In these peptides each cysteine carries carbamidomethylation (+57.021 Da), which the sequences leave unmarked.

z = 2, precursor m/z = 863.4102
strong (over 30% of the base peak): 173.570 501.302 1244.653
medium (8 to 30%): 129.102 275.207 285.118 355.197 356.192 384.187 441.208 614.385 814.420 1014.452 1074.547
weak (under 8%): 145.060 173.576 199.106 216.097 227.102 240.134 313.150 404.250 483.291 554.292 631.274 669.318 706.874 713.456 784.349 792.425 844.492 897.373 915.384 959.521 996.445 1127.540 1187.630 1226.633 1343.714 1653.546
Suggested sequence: SGAS(+79.97)VGIDDMVIPEKK
ID confidence: high, 99%
Mods: phosphorylation on S4 | Matched intensity: 80% | Backbone bonds with an ion: 13 of 15 | Order taken from the database: S1-G2
Explained peaks:
  275.207 y2+ +KK
  404.250 y3+ +E
  501.302 y4+ +P
  614.385 y5+ +I
  713.456 y6+ +V
  844.492 y7+ +M
  959.521 y8+ +D
  1074.547 y9+ +D
  1187.630 y10+ +I
  1244.653 y11+ +G
  1343.714 y12+ +V
  145.060 b2+ +SG
  216.097 b3+ +A
  129.102 y1-H2O+
  483.291 y4-H2O+
  1226.633 y11-H2O+
  706.874 y13-H3PO4++
  285.118 b4-H3PO4+
  384.187 b5-H3PO4+
  441.208 b6-H3PO4+
  554.292 b7-H3PO4+
  669.318 b8-H3PO4+
  784.349 b9-H3PO4+
  915.384 b10-H3PO4+
  1014.452 b11-H3PO4+
  1127.540 b12-H3PO4+
  814.420 parent-H3PO4++
  199.106 int PE-CO
  227.102 int PE
  355.197 int PEK

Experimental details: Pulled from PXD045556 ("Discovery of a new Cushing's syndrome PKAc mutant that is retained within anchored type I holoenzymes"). Species listed for the study: Escherichia coli and Homo sapiens. Sample conditions: material: purified recombinant PKA catalytic subunit; genotype: PKAc W196G; method: nano-LC C18, Orbitrap Fusion, HCD DDA.